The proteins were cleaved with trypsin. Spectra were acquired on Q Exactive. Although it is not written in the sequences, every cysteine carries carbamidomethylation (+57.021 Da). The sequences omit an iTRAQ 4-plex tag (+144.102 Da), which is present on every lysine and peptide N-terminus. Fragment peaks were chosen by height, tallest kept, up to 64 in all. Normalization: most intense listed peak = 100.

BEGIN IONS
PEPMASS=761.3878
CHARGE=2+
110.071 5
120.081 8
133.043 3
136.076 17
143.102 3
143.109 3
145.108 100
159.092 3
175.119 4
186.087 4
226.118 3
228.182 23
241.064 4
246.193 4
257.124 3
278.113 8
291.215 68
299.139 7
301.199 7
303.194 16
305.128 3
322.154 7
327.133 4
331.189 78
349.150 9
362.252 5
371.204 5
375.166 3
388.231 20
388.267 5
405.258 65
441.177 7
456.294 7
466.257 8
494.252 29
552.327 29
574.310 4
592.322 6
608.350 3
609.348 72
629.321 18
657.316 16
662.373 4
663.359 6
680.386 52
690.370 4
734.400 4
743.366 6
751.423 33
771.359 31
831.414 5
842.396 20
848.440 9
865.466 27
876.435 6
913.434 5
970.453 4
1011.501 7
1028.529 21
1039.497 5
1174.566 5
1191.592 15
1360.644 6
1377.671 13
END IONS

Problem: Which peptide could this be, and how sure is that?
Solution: WYYNAAGFNK
Probability: 99%

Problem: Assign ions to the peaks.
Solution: F immonium at 120.081; Y immonium at 136.076; whole tag at 145.108; W immonium at 159.092; int(NA) at 186.087; int(NAA) at 257.124; int(YN) at 278.113; y(1) at 291.215; int(YY-CO) at 299.139; a(1) at 303.194; int(YY) at 327.133; b(1) at 331.189; int(YNA) at 349.150; y(2)-NH3 at 388.231; y(2) at 405.258; int(YYN) at 441.177; a(2) at 466.257; b(2) at 494.252; y(3) at 552.327; y(4)-NH3 at 592.322; y(4) at 609.348; a(3) at 629.321; b(3) at 657.316; y(5)-NH3 at 663.359; y(5) at 680.386; y(6)-NH3 at 734.400; a(4) at 743.366; y(6) at 751.423; b(4) at 771.359; b(5) at 842.396; y(7)-NH3 at 848.440; y(7) at 865.466; b(6) at 913.434; b(7) at 970.453; y(8)-NH3 at 1011.501; y(8) at 1028.529; y(9)-NH3 at 1174.566; y(9) at 1191.592

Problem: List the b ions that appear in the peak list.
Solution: b1, b2, b3, b4, b5, b6 and b7.